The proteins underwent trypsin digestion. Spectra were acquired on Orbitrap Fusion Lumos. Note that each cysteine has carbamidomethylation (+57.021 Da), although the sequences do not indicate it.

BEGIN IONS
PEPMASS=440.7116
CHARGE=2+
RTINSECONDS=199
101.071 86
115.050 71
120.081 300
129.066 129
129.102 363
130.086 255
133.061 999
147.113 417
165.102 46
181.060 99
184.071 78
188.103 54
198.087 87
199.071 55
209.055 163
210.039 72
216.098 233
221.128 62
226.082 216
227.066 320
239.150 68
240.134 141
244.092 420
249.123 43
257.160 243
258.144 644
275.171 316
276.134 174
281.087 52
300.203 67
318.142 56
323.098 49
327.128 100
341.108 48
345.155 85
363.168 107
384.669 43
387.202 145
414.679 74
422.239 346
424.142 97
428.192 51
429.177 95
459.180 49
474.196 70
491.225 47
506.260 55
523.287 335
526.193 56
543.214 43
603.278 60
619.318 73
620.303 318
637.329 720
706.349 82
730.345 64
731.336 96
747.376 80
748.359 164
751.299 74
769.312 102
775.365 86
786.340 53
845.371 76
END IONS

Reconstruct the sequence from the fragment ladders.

Precursor m/z = 440.7116, charge = 2+, neutral mass = 879.409 Da.

In the y series, reading runs from the C-terminus and begins at water plus a proton (19.018):
y1 147.113: +128.095 = K
y2 275.171: +128.058 = Q
y3 422.239: +147.068 = F
y4 523.287: +101.048 = T
y5 637.329: +114.042 = N
Between the last y ion and the whole peptide (MH+): 243.09 = possibly D + Q, or E + N, or G + W

b ions read from the N-terminal end; the starting point is a proton (1.007):
b2 244.092: +243.085 = possibly D + Q, or E + N, or G + W
b4 459.180: +215.088 = possibly N + T, or Q + S
Delta mass, final b ion to full peptide (MH+ minus water): 403.23 = residues left unassigned

Putting the steps together: [243.085 Da]NTFQK. This is not a full sequence.

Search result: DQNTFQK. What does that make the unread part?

243.085 = DQ (calculated 243.086)
Peptide mass: 879.409 Da (calculated).

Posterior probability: 0.99
Annotation: 637.329 y5, 258.144 y2-17, 244.092 b2, 147.113 y1, 129.102 y1-18, 422.239 y3, 523.287 y4, 227.066 b2-17, 620.303 y5-17, 275.171 y2, 120.081 immonium F, 130.086 y1-17, 257.160 y2-18, 216.098 a2, 226.082 b2-18, 276.134 internal FQ, 748.359 y6-17, 363.168 internal NTF, 101.071 immonium Q, 345.155 internal NTF-18, 747.376 y6-18, 619.318 y5-18, 221.128 internal TF-28, 506.260 y4-17, 459.180 b4, 341.108 b3-17, 491.225 internal QNTF, 249.123 internal TF